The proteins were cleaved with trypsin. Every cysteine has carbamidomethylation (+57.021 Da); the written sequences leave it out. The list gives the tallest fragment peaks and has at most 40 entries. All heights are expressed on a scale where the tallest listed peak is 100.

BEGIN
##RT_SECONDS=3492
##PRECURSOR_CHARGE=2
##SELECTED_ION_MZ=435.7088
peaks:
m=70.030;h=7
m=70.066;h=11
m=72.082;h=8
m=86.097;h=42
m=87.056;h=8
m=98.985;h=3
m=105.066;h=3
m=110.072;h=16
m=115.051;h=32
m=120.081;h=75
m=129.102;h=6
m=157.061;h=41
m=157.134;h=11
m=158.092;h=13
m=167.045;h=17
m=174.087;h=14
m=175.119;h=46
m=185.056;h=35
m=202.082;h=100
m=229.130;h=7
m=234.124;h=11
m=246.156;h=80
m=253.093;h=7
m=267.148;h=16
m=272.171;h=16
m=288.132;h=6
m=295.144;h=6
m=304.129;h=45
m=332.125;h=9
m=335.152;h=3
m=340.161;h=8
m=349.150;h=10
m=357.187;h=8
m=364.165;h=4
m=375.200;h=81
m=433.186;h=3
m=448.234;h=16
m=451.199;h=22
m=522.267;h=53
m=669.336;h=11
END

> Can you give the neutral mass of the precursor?
Take the m/z, subtract 1.00728, multiply what remains by 2, and you get 869.403 Da.

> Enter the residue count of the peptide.
Residue count: 7.

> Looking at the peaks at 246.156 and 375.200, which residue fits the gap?
Gap 129.044: glutamate (E), residue mass 129.043.

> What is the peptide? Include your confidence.
- SNFFEAR | 99%

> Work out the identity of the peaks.
- 87.056: N immonium
- 120.081: F immonium
- 158.092: y(1)-NH3
- 174.087: a(2)
- 175.119: y(1)
- 185.056: b(2)-NH3
- 202.082: b(2)
- 229.130: y(2)-NH3
- 246.156: y(2)
- 267.148: internal FF-CO
- 295.144: internal FF
- 332.125: b(3)-NH3
- 349.150: b(3)
- 357.187: y(3)-H2O
- 375.200: y(3)
- 522.267: y(4)
- 669.336: y(5)